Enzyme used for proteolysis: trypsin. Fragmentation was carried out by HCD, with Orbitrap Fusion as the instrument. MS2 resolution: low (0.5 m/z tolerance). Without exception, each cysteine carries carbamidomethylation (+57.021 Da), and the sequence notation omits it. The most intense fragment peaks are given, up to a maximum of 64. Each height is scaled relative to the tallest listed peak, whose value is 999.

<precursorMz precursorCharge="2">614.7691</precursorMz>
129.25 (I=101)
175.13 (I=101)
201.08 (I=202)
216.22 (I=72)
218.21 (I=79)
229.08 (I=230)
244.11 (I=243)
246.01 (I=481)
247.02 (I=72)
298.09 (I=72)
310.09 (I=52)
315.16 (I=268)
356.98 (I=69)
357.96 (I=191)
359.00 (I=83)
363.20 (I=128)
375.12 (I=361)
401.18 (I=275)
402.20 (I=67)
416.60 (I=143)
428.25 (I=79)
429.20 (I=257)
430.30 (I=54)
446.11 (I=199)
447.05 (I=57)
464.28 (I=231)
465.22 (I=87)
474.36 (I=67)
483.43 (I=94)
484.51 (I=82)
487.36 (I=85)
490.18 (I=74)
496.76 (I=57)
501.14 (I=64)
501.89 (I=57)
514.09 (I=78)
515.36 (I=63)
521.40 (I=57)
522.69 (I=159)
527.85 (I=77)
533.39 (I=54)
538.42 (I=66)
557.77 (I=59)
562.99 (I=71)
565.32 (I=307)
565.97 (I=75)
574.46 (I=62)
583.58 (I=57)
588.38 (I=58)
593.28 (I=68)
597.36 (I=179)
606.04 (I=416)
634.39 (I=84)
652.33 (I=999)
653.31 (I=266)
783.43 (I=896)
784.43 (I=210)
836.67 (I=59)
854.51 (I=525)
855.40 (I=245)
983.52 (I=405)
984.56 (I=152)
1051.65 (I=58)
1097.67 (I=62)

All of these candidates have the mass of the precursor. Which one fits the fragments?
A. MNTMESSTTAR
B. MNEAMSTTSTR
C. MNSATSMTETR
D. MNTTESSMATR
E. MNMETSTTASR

B.

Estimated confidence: 99%
Labelled peaks:
- 175.13: y1
- 218.21: a2
- 229.08: b2-17
- 246.01: b2
- 363.20: y3
- 375.12: b3
- 428.25: b4-18
- 429.20: b4-17
- 430.30: b4-17 M+1
- 446.11: b4
- 447.05: b4 M+1
- 464.28: y4
- 465.22: y4 M+1
- 483.43: y9-18^2+
- 565.32: y5
- 606.04: precursor-18^2+
- 634.39: y6-18
- 652.33: y6
- 653.31: y6 M+1
- 783.43: y7
- 784.43: y7 M+1
- 854.51: y8
- 855.40: y8 M+1
- 983.52: y9
- 984.56: y9 M+1